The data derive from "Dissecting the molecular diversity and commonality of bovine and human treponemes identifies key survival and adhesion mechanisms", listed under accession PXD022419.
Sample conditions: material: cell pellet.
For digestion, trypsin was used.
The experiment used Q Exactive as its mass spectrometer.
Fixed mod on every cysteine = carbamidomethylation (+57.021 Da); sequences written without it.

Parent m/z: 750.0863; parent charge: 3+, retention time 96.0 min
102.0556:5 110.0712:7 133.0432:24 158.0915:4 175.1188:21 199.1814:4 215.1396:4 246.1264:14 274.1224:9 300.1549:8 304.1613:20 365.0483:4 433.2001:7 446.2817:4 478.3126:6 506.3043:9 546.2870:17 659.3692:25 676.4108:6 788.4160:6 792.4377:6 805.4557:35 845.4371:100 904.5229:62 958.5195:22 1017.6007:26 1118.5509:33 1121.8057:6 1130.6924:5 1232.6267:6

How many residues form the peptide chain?
The peptide is 20 residues long.

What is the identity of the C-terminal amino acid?
Arginine, symbol R.

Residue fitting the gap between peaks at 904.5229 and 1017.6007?
The observed gap, 113.0778, agrees with the residue mass of leucine or isoleucine (L/I), 113.0841.

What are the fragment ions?
| m/z | ion |
|---|---|
| 175.1188 | y1 |
| 304.1613 | y2 |
| 433.2001 | y3 |
| 546.2870 | y4 |
| 659.3692 | y5 |
| 788.4160 | y6 |
| 845.4371 | y7 |
| 958.5195 | y8 |
| 1118.5509 | y9 |
| 506.3043 | b5 |
| 676.4108 | b7 |
| 805.4557 | b8 |
| 904.5229 | b9 |
| 1017.6007 | b10 |
| 1130.6924 | b11 |
| 158.0915 | y1-NH3 |
| 478.3126 | a5 |
| 246.1264 | internal LC-CO |
| 274.1224 | internal LC |
| 300.1549 | internal GLE |
| 102.0556 | imm(E) |
| 110.0712 | imm(H) |
| 133.0432 | imm(C(cam)) |

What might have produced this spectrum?
- LALAHGLEVILCIGELLEER - firm

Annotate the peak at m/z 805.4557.
The signal at m/z 805.4557 corresponds to b8, namely the first 8 residues (LALAHGLE), charge 1+.

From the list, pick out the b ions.
b5, b7, b8, b9, b10 and b11.